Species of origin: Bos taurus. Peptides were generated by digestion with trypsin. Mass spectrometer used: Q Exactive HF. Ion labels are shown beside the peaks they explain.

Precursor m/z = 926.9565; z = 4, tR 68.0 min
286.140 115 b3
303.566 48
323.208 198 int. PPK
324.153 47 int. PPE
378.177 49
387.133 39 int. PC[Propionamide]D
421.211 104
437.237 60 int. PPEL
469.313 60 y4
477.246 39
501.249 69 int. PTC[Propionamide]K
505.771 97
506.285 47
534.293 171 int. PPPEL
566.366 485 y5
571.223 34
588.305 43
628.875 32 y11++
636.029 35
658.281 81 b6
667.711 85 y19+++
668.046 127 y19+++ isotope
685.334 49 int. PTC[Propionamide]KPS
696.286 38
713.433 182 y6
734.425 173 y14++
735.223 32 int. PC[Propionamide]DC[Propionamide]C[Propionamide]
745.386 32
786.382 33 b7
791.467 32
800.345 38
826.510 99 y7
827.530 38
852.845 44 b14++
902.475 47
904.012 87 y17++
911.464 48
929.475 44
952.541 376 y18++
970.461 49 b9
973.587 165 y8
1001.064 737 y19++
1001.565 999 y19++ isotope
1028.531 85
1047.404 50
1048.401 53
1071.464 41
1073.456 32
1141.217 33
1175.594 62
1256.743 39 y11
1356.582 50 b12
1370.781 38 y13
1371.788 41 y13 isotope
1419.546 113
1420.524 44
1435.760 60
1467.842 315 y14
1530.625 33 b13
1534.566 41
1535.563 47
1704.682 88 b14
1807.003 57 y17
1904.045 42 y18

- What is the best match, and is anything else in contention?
  AVDPTC[Propionamide]KPSPC[Propionamide]DC[Propionamide]C[Propionamide]PPPELPGGPSVFIFPPKPK
Reliability: confident, 99%
Lower-ranked matches: none

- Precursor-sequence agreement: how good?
  Calculated m/z 926.9550 implies an error of +1.6 ppm.